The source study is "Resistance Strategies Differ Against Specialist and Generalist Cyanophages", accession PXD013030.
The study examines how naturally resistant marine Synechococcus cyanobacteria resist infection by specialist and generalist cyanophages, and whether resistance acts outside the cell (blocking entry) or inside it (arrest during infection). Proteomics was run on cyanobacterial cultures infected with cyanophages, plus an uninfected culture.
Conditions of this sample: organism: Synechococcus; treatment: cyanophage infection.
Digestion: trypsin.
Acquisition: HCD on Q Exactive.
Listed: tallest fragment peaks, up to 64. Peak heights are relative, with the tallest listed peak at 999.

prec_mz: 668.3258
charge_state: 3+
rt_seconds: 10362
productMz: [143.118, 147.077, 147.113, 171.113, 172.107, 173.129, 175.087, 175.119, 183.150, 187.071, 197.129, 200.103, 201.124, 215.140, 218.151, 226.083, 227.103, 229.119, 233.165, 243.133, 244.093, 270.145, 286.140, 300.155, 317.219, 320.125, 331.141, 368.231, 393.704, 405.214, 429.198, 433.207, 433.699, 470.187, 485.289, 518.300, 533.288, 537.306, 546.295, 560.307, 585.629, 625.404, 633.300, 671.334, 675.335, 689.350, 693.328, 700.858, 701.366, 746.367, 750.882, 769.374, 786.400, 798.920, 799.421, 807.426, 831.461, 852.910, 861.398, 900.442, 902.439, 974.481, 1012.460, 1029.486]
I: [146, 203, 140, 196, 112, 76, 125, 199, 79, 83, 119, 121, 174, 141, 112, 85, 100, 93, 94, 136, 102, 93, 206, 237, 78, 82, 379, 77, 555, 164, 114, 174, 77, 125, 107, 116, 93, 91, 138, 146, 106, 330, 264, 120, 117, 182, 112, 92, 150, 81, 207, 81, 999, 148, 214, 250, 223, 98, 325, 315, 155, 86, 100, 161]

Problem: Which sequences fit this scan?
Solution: LGDFIEADIENPEQDVAK, probability 99%

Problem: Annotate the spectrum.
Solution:
a2 143.12
y1 147.11
b2 171.11
internal AD 187.07
y2-NH3 201.12
internal IE-CO 215.14
y2 218.15
internal EN-H2O 226.08
internal PE 227.10
internal DI 229.12
internal IE 243.13
internal EN 244.09
b3 286.14
internal ADI 300.16
y3 317.22
internal GDF 320.13
y7++ 393.70
a4 405.21
internal IEAD 429.20
b4 433.21
internal ENPE 470.19
a5 518.30
b5 546.30
y5 560.31
y6-H2O 671.33
b6 675.34
y6 689.35
b7 746.37
y7-NH3 769.37
y7 786.40
b8 861.40
y8 900.44
b9 974.48
y9-NH3 1012.46
y9 1029.49

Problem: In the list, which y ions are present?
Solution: y1, y2, y3, y5, y6, y7, y8 and y9.

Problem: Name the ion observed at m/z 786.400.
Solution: The peak at m/z 786.400 comes from y7, that is, the last 7 residues (PEQDVAK), charge 1+.